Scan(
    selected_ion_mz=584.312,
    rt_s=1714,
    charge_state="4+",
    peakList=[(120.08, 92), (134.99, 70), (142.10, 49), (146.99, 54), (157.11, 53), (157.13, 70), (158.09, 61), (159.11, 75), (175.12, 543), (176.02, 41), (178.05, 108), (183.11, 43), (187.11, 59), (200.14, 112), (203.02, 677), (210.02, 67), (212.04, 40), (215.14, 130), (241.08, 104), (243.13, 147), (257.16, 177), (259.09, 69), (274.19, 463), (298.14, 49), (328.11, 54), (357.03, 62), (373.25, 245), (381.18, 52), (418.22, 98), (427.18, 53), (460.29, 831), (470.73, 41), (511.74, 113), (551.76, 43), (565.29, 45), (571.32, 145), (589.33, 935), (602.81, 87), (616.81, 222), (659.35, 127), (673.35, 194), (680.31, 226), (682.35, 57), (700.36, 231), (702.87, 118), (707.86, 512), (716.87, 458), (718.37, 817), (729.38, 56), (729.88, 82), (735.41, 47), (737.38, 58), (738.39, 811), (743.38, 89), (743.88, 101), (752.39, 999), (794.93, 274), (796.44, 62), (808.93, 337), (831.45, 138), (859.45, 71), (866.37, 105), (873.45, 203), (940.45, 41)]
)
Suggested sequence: RFNFDADRPLLSALEESVVR (confidence 99%)
PTMs: none; Molecular formula: C103H164N30O32; Share of listed intensity explained: 72%; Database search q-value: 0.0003; Protein: Nonsense-mediated mRNA decay factor SMG5 (Smg5, Q6ZPY2); Location: 747-766; Organism: Mus musculus; Observed mass: 2333.219 Da; Residues the ladder does not order: R1-N3, A6-D7, P9-L10
Matched peaks: 175.12 y1; 274.19 y2; 373.25 y3; 460.29 y4; 589.33 y5; 718.37 y6; 831.45 y7; 418.22 b3; 565.29 b4; 680.31 b5; 866.37 b7; 511.74 b8++; 616.81 b10++; 673.35 b11++; 716.87 b12++; 752.39 b13++; 808.93 b14++; 873.45 b15++; 157.11 y1-H2O; 158.09 y1-NH3; 257.16 y2-NH3; 571.32 y5-H2O; 700.36 y6-H2O; 551.76 b9-NH3++; 707.86 b12-H2O++; 743.38 b13-H2O++; 743.88 b13-NH3++; 159.11 int(SV-CO); 187.11 int(SV); 215.14 int(LE-CO); 241.08 int(EE-H2O); 243.13 int(LE); 259.09 int(EE); 120.08 immonium F

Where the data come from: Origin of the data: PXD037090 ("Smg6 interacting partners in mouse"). Species sampled: Mus musculus. The sample: material: testis lysate; treatment: immunoprecipitation with anti-SMG7. Protease for the digest: trypsin. Fragment spectra were generated by HCD and measured on LTQ Orbitrap Elite.